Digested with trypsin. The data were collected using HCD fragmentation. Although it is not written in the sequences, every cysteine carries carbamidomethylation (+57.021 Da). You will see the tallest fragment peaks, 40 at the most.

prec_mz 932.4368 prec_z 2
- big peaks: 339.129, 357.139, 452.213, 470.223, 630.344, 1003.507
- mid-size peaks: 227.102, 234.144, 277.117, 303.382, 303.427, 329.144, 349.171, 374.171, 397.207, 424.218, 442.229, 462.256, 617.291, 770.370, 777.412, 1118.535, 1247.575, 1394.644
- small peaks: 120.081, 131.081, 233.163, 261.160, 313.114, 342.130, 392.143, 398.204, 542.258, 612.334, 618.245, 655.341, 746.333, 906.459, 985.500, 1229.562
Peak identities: 234.14 [y_2], 349.17 [y_3], 462.26 [y_4], 630.34 [y_6], 777.41 [y_7], 906.46 [y_8], 1003.51 [y_9], 1118.54 [y_10], 1247.58 [y_11], 1394.64 [y_12], 357.14 [b_4], 470.22 [b_5], 617.29 [b_6], 746.33 [b_7], 612.33 [y_6-H2O], 985.50 [y_9-H2O], 1229.56 [y_11-H2O], 339.13 [b_4-H2O], 452.21 [b_5-H2O], 329.14 [a_4], 442.23 [a_5], 227.10 [internal PE], 233.16 [internal LF-CO], 261.16 [internal LF], 277.12 [internal FE], 342.13 [internal EDP], 374.17 [internal PEF], 392.14 [internal FED], 397.21 [internal PAID], 542.26 [internal PEFPA], 655.34 [internal PEFPAI], 120.08 [imm. F]
Candidate peptides:
1. (-17.03)-QSGTLFEDPEFPAIDSK - 0.99
PTMs: cyclisation to pyroglutamate on the N-terminus
Elemental formula: C84H122N18O30
Calculated mass: 1862.8574 Da
Matched intensity: 91%
Precursor neutral mass: 1862.859 Da